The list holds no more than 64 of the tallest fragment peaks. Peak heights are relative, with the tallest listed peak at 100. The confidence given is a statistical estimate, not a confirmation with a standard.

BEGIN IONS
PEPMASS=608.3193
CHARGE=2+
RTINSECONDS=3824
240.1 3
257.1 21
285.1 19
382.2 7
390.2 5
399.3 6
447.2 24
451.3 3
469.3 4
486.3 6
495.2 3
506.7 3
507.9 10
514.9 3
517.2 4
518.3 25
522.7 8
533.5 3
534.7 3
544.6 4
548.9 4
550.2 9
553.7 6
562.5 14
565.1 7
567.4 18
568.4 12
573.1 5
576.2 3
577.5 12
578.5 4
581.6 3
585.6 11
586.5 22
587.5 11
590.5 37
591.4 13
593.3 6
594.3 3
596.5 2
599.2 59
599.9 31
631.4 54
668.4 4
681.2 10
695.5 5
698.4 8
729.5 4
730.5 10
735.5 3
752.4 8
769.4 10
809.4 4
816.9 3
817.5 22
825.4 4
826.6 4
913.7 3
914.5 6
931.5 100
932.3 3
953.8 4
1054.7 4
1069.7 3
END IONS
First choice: [+57.0215]-NLNSVLAGNEK - tentative, 55%
Observed mass: 1214.624 Da
Labelled peaks:
  390.2 y3+ +NEK
  447.2 y4+ +G
  518.3 y5+ +A
  631.4 y6+ +L
  730.5 y7+ +V
  817.5 y8+ +S
  931.5 y9+ +N
  285.1 b2+ +[+57.0215]-NL
  399.3 b3+ +N
  486.3 b4+ +S
  698.4 b6+ +VL
  769.4 b7+ +A
  826.6 b8+ +G
  1069.7 b10+ +NE
  914.5 y9-NH3+
  382.2 b3-NH3+
  469.3 b4-NH3+
  567.4 b5-H2O+
  752.4 b7-NH3+
  809.4 b8-NH3+
  257.1 a2+
  599.2 precursor-H2O++

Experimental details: Biological source: Bacillus subtilis subsp. subtilis str. 168. The sample: strain: 168 trp+; material: cells; extract: Lys-C digest; method: LTQ Orbitrap Elite, CID. Precursors were fragmented using CID. Fragment m/z values are accurate only to about 0.5.